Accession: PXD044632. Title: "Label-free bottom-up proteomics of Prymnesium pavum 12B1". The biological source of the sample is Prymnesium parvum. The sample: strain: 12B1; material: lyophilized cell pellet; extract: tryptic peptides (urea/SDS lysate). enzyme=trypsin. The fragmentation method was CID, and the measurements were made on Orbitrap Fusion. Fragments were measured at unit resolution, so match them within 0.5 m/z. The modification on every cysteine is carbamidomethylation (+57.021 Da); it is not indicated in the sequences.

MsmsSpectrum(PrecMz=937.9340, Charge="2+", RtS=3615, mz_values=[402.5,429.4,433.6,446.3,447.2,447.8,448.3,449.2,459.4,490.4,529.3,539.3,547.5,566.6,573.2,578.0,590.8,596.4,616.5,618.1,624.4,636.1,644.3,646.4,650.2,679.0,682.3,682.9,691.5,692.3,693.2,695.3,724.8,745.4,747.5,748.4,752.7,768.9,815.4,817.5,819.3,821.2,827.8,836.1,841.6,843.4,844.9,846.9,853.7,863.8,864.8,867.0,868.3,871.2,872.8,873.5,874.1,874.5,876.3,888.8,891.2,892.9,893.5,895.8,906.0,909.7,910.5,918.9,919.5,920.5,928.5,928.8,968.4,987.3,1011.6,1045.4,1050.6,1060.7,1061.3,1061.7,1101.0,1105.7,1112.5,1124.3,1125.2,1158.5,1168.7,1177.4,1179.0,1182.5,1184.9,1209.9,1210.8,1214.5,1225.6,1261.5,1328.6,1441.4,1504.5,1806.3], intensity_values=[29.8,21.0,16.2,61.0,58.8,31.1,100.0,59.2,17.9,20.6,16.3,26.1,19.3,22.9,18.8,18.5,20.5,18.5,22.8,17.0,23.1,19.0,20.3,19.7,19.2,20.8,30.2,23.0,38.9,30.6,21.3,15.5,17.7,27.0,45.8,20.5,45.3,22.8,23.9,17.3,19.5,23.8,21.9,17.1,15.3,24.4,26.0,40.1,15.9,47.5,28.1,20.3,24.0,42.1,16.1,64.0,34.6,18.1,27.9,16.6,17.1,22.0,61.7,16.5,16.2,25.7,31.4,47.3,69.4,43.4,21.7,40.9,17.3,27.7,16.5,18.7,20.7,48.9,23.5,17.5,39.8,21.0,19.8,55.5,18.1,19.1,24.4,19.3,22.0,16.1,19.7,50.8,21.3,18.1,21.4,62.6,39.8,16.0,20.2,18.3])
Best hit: GLAEGSVAEGGAEEAGTVDR
Assignment confidence: 99%
Calculated mass: 1873.8654 Da | Mass error: -6.4 ppm | Bonds covered: 10 of 19 | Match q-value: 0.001 | From protein: WW domain-containing protein (AB1Y20_006352, A0AB34J1M9) | Residues whose order the peaks leave open: L2-A3, G5-V7, A8-G10, E14-A15, T17-R20
Assignments:
mz,ion
490.4,y4
529.3,y5-H2O
547.5,y5
596.4,b7-H2O
747.5,y7
748.4,y7 M+1
817.5,y17^2+
871.2,b10
876.3,y8
909.7,y19^2+
910.5,b11-H2O
928.5,b11
928.8,prec-H2O^2+
1261.5,y13
1328.6,b15
1504.5,y16